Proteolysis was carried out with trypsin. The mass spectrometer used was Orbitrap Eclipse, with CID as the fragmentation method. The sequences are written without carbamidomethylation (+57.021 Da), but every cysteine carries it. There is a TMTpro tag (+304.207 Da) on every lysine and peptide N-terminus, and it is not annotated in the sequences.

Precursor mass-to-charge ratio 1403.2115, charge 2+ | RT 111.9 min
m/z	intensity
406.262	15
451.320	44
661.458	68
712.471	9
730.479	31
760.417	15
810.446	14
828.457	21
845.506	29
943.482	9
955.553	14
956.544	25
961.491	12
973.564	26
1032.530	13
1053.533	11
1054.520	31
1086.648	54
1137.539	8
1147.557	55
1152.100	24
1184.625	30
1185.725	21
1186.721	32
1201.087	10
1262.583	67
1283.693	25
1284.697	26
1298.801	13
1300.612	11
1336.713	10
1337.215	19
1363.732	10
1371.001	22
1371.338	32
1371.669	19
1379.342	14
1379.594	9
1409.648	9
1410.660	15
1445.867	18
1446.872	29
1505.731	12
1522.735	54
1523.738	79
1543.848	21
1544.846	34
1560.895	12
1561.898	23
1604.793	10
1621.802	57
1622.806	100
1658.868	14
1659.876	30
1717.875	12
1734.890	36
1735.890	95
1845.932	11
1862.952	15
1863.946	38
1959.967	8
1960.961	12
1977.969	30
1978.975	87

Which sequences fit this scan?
{"TPQESNADDFIVIQDS(+79.97)PIK": 0.99}

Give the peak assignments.
1622.806	b12 13C
1523.738	b11 13C
661.458	y3
1262.583	b9
1621.802	b12
1147.557	b8
1086.648	y7-98
1522.735	b11
451.320	y1
1734.890	b13
1544.846	y10 13C
1054.520	y6-17
730.479	y4-98
1184.625	y7
1977.969	b15
845.506	y5-98
1446.872	y10-98 13C
973.564	y6-98
1284.697	y8 13C
1283.693	y8
1185.725	y8-98
828.457	y4
1543.848	y10
1445.867	y10-98
406.262	b1
1410.660	b10 13C
1862.952	b14
760.417	b4
810.446	y4-18
1658.868	y11
1032.530	b7
1298.801	y9-98
961.491	b6
1960.961	b15-17
1560.895	y11-98
1717.875	b13-17
1845.932	b14-17
1053.533	y6-18
943.482	y5
1409.648	b10
1959.967	b15-18

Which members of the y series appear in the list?
y1, y3, y4, y5, y7, y8, y10 and y11.

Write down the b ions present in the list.
b1, b4, b6, b7, b8, b9, b10, b11, b12, b13, b14 and b15.